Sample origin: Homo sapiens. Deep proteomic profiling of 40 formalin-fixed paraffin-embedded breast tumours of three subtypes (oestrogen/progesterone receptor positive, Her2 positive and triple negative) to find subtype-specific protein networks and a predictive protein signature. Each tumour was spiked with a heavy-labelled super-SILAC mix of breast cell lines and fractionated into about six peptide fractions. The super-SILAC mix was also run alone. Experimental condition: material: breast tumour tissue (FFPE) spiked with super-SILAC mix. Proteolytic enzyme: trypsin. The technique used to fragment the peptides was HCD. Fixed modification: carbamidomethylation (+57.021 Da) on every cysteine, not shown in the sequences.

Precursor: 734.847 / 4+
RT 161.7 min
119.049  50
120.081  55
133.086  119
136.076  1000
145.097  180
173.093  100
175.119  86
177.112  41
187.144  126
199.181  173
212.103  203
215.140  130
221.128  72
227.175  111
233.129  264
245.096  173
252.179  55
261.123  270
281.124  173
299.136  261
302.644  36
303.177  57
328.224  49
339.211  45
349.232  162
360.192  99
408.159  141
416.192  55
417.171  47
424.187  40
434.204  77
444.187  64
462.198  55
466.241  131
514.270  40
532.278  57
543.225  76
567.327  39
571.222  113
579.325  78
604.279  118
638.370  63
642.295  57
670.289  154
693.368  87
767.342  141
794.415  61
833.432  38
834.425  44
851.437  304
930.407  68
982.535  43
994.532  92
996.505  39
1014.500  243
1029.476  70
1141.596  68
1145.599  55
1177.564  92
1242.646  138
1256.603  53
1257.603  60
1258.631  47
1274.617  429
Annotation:
136.076 → Y immonium
145.097 → a2
173.093 → b2
175.119 → y1
212.103 → internal PN
233.129 → internal PY-CO
245.096 → internal PM(+15.99)
261.123 → internal PY
281.124 → internal PNS-H2O
299.136 → internal PNS
303.177 → y2
360.192 → internal PYV
408.159 → internal PM(+15.99)Y
424.187 → internal YPY
462.198 → internal PNSY
466.241 → y3
514.270 → b5-H2O
532.278 → b5
571.222 → internal PM(+15.99)YY
579.325 → y4
604.279 → internal PYVPM(+15.99)
670.289 → internal PM(+15.99)YYV
693.368 → y5
767.342 → internal PYVPM(+15.99)Y
794.415 → y6
833.432 → y7-H2O
851.437 → y7
1014.500 → y8
1177.564 → y9
1256.603 → y10-H2O
1257.603 → y10-H2O 13C
1274.617 → y10
What it could be: {"TAPYVPM(+15.99)YYVPNSYPYYGTNLYQR": "99%"}
Mods: oxidation on M7 | Protein: Kappa-casein (CSN3, P07498) | Species: Homo sapiens | Observed mass: 2935.359 Da